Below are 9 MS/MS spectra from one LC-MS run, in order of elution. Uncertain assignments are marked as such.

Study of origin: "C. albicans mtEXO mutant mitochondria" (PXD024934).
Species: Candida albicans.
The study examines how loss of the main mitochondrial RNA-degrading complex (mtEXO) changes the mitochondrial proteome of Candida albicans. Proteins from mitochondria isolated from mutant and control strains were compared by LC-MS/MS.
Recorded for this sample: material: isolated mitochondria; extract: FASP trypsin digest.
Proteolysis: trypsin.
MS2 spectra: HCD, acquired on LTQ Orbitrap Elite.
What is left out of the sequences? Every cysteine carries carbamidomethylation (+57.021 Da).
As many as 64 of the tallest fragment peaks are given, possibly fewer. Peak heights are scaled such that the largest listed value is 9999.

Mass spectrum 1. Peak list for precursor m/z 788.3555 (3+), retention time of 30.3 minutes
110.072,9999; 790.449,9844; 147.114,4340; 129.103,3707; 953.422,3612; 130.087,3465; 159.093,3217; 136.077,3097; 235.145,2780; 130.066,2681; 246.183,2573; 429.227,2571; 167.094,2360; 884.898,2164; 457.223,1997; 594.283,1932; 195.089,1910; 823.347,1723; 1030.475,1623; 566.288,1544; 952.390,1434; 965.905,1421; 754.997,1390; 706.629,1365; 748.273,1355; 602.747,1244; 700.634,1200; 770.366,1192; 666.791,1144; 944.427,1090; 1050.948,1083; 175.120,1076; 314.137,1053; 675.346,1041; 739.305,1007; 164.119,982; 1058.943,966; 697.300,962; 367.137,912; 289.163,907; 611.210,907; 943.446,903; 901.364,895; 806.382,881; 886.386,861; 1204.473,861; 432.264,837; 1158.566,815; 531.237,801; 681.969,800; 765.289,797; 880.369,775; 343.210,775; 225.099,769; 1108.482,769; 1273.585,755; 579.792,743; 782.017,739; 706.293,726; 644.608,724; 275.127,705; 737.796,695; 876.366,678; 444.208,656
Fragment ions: y1 = 147.114 | y2 = 246.183 | y3 = 432.264 | y5 = 675.346 | y6 = 806.382 | y7 = 943.446 | y8 = 1030.475 | y9 = 1158.566 | y9^2 = 579.792 | y10 = 1273.585 | y12^2 = 770.366 | y15^2 = 884.898 | y16^2 = 953.422 | y19^3 = 754.997 | b4 = 457.223 | b5 = 594.283 | b8 = 823.347 | b9 = 952.390 | b11 = 1204.473 | b11^2 = 602.747 | b12^2 = 666.791 | b16^2 = 901.364 | b17^2 = 965.905 | b18^2 = 1058.943 | b19^2 = 1108.482 | y1-H2O = 129.103 | y1-NH3 = 130.087 | y15-NH3^2 = 876.366 | y16-H2O^2 = 944.427 | a2 = 235.145 | a4 = 429.227 | a5 = 566.288 | parent-H2O^3 = 782.017 | internal GH-CO = 167.094 | internal GH = 195.089 | internal SH = 225.099 | internal HH = 275.127 | internal HGGD = 367.137 | imm. H = 110.072 | imm. Y = 136.077 | imm. W = 159.093
Putative peptide: VYGHHGGDEHDKSHMNEWVK as its M+1 isotope (99%)

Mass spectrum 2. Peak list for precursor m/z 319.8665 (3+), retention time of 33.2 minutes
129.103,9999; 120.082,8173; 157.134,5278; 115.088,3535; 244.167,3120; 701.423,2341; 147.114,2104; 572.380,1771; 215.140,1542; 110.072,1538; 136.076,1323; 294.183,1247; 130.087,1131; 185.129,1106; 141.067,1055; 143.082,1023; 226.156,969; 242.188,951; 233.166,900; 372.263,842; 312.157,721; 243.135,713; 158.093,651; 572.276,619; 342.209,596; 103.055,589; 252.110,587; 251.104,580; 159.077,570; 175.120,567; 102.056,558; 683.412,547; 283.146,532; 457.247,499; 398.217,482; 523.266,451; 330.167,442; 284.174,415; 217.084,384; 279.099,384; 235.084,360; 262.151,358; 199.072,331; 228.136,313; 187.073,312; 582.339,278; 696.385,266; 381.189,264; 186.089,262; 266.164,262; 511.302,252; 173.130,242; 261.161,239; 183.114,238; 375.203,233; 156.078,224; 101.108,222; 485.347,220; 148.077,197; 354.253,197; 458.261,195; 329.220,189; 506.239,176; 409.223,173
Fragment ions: y1 = 147.114 | y2 = 244.167 | y3 = 372.263 | y4 = 485.347 | y5 = 572.380 | y6 = 701.423 | b2 = 143.082 | y1-H2O = 129.103 | y1-NH3 = 130.087 | y2-H2O = 226.156 | y3-H2O = 354.253 | y6-H2O = 683.412 | y6-H2O^2 = 342.209 | a2 = 115.088 | internal IES-H2O = 312.157 | internal SLK = 329.220 | internal IES = 330.167 | internal ESLK = 458.261 | imm. K = 101.108 | imm. E = 102.056
Putative peptide: AAIESLKPK as its M+1 isotope (99%)

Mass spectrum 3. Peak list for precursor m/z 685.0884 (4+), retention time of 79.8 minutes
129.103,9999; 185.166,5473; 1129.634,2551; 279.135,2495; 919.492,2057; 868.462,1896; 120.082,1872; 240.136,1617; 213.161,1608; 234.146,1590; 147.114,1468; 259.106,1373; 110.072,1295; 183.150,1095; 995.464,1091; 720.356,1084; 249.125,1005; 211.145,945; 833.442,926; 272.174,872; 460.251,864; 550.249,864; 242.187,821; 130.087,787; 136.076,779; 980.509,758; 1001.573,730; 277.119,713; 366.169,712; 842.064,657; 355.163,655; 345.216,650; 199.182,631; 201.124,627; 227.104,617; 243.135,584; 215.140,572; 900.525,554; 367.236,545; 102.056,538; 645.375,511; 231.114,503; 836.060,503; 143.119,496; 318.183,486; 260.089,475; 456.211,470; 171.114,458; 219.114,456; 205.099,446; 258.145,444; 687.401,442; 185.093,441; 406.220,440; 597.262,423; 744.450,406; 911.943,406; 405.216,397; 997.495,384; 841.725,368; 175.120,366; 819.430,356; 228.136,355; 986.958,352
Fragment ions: y1 = 147.114 | y2 = 234.146 | y5 = 550.249 | y7 = 720.356 | y8 = 833.442 | y9 = 980.509 | y19^2 = 995.464 | y23^3 = 841.725 | b2 = 213.161 | y1-H2O = 129.103 | y1-NH3 = 130.087 | y19-NH3^2 = 986.958 | a2 = 185.166 | internal GIS-H2O = 240.136 | internal GIS = 258.145 | internal FLG = 318.183 | internal PEQ = 355.163 | internal FEK = 405.216 | internal PEQT = 456.211 | imm. E = 102.056 | imm. H = 110.072 | imm. F = 120.082 | y23^3 M+1 = 842.064
Putative peptide: VIEFEKPEQTSSEGGHFLGISNDSK as its M+2 isotope (90%)

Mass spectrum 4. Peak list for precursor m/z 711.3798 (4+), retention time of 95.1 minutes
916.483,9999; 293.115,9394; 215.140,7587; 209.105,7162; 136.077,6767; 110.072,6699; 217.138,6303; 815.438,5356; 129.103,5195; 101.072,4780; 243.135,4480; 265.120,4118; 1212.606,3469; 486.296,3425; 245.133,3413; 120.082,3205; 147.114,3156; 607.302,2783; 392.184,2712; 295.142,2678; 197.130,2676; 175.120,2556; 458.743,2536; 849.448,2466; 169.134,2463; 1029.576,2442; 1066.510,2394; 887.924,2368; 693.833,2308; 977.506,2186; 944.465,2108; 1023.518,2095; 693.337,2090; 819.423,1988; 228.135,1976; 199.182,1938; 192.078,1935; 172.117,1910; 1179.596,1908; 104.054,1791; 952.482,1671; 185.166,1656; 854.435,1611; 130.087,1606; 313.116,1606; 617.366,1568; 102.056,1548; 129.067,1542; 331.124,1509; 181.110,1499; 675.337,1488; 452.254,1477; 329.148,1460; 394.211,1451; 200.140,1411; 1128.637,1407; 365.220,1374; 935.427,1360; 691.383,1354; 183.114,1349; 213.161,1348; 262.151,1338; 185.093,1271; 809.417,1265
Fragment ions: y1 = 175.120 | y2 = 262.151 | y5 = 617.366 | y7 = 819.423 | y8 = 916.483 | y8^2 = 458.743 | b2 = 209.105 | a2 = 181.110 | imm. E = 102.056 | imm. H = 110.072 | imm. F = 120.082
Putative peptide: AHEHGFKPLELNIKDPVPSDIEISR as its M+1 isotope (65%) / AHEHGFKPLELN[Deamidated]IKDPVPSDIEISR (25%)
Deamidation and a 13C precursor both add about 1 Da.

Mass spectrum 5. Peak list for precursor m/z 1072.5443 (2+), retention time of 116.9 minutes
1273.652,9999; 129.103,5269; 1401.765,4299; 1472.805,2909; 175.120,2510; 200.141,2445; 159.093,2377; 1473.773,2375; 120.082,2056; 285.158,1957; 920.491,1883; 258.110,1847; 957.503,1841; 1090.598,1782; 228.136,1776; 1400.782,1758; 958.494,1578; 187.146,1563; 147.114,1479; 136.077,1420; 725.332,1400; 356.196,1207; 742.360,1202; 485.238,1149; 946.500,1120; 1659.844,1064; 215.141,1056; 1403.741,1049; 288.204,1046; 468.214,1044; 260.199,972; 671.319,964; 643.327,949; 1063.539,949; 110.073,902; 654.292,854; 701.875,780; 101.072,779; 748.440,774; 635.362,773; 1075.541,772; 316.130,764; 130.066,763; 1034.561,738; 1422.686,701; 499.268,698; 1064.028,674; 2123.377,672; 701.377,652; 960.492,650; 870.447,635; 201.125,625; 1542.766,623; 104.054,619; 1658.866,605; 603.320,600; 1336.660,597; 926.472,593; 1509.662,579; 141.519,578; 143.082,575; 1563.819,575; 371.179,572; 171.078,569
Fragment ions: y1 = 175.120 | y2 = 288.204 | y7 = 946.500 | y8 = 1075.541 | y10 = 1273.652 | y11^2 = 701.377 | y13 = 1658.866 | y16^2 = 958.494 | b2 = 228.136 | b3 = 285.158 | b4 = 356.196 | b5 = 485.238 | b6 = 671.319 | b7 = 742.360 | b8 = 870.447 | b5-NH3 = 468.214 | b6-NH3 = 654.292 | b7-NH3 = 725.332 | a2 = 200.141 | a6 = 643.327 | parent-NH3^2 = 1063.539 | internal TI-CO = 187.146 | internal TI = 215.141 | internal GAE = 258.110 | internal EW = 316.130 | imm. W = 159.093 | y11^2 M+1 = 701.875
Putative peptide: NLGAEWAKPTEEELWTIR as its M+1 isotope (90%)

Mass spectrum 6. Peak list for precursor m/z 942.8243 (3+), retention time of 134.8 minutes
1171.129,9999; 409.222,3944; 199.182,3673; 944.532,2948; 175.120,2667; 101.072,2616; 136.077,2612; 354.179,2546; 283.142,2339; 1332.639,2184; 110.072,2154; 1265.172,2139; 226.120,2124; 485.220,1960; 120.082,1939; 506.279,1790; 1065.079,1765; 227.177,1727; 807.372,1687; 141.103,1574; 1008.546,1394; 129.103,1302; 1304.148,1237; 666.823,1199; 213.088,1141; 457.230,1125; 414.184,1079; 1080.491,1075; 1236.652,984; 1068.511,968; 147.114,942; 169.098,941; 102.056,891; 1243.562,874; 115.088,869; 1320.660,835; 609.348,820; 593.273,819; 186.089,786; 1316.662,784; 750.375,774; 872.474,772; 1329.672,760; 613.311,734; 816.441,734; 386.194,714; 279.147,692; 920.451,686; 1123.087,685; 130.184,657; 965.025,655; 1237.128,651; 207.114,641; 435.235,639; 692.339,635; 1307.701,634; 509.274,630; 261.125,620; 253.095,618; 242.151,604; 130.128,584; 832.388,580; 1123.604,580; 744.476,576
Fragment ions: y1 = 175.120 | y6 = 744.476 | y10^2 = 609.348 | y17^2 = 965.025 | y18^2 = 1008.546 | y19^2 = 1065.079 | y21^2 = 1171.129 | y22^2 = 1236.652 | y23^2 = 1265.172 | b2 = 169.098 | b4 = 354.179 | b5 = 485.220 | y24-NH3^2 = 1320.660 | b3-H2O = 279.147 | a2 = 141.103 | internal PQG = 283.142 | internal PQGM = 414.184 | imm. Q = 101.072 | imm. E = 102.056 | imm. F = 120.082
Putative peptide: APQGMPDLSNAIVAQDEMGRPFIIVR as its M+1 isotope (90%)

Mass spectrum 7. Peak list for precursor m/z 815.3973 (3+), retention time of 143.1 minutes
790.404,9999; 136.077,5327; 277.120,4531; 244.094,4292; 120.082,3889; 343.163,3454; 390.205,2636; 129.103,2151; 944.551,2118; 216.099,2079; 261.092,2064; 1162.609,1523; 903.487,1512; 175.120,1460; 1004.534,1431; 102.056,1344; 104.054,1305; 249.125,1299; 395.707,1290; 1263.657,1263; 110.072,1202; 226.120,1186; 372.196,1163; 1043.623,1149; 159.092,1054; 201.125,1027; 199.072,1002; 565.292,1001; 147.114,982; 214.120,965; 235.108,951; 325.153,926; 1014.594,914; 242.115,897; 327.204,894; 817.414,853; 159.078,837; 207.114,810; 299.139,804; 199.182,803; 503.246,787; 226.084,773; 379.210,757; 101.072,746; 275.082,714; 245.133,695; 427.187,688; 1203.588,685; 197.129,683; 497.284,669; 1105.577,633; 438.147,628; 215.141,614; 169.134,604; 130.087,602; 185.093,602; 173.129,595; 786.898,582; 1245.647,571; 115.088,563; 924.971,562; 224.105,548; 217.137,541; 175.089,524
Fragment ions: y1 = 175.120 | y3 = 379.210 | y4 = 565.292 | y6 = 790.404 | y6^2 = 395.707 | y7 = 903.487 | y8 = 1004.534 | y9 = 1105.577 | y10 = 1162.609 | y11 = 1263.657 | b2 = 244.094 | b3 = 343.163 | y11-H2O = 1245.647 | b2-H2O = 226.084 | b3-H2O = 325.153 | a2 = 216.099 | internal TG = 159.078 | internal VT-CO = 173.129 | internal TL-H2O = 197.129 | internal VT = 201.125 | internal TL = 215.141 | internal PQ = 226.120 | internal NC = 275.082 | internal NCY = 438.147 | imm. Q = 101.072 | imm. E = 102.056 | imm. M = 104.054 | imm. F = 120.082 | imm. Y = 136.077 | imm. W = 159.092
Putative peptide: NEVMNCYLGVTGTTLPQWGFR as its M+1 isotope (98%)

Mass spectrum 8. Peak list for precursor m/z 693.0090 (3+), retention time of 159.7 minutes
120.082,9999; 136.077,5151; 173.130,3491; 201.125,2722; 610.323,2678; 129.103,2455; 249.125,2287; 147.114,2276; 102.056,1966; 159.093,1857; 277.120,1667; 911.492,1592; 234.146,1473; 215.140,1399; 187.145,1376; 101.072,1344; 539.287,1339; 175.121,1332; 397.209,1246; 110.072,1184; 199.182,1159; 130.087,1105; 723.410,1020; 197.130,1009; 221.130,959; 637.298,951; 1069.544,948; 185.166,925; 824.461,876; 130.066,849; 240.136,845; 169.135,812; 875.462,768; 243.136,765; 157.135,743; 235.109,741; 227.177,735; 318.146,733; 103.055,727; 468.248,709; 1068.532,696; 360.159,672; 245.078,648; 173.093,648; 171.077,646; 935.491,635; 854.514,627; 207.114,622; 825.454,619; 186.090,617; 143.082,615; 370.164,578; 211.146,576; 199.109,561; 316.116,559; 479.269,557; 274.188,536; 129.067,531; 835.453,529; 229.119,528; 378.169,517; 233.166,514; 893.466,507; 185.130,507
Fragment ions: y1 = 147.114 | y2 = 234.146 | y3 = 397.209 | y3^2 = 199.109 | y4 = 468.248 | y5 = 539.287 | y6 = 610.323 | y7 = 723.410 | y8 = 824.461 | y9 = 911.492 | b2 = 277.120 | b3 = 378.169 | y1-H2O = 129.103 | y1-NH3 = 130.087 | b3-H2O = 360.159 | a2 = 249.125 | internal AA = 143.082 | internal AL-CO = 157.135 | internal TA = 173.093 | internal LS-CO = 173.130 | internal AL = 185.130 | internal TI-CO = 187.145 | internal TI-H2O = 197.130 | internal LS = 201.125 | internal AY-CO = 207.114 | internal TI = 215.140 | internal AY = 235.109 | internal DE = 245.078 | internal DEA = 316.116 | imm. E = 102.056 | imm. F = 120.082 | imm. Y = 136.077 | imm. W = 159.093
Putative peptide: FETATWDEALSTIAAAYSK as its M+2 isotope (99%)

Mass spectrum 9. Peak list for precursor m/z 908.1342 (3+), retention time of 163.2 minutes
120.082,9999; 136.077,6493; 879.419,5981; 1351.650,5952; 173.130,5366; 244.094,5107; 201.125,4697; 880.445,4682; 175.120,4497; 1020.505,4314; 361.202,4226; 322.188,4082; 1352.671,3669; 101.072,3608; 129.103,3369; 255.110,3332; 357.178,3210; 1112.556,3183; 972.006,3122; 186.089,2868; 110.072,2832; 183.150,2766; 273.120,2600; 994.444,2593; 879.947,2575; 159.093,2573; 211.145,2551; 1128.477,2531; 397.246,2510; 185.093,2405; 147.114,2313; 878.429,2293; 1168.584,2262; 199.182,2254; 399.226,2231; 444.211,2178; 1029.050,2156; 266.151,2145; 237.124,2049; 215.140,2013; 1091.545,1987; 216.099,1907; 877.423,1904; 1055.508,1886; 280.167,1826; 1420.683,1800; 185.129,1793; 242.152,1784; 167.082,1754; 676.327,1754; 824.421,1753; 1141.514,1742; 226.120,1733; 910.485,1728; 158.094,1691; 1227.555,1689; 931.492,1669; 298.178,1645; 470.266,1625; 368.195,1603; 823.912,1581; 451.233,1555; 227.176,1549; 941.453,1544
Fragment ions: y1 = 175.120 | y2 = 361.202 | y14^2 = 877.423 | y17^2 = 1055.508 | y19^2 = 1168.584 | b2 = 186.089 | b3 = 273.120 | b3-H2O = 255.110 | b4-H2O = 368.195 | a2 = 158.094 | imm. Q = 101.072 | imm. H = 110.072 | imm. W = 159.093
Putative peptide: ANSIIIDQLPHINIDELTNMDWR as its M+1 isotope (80%)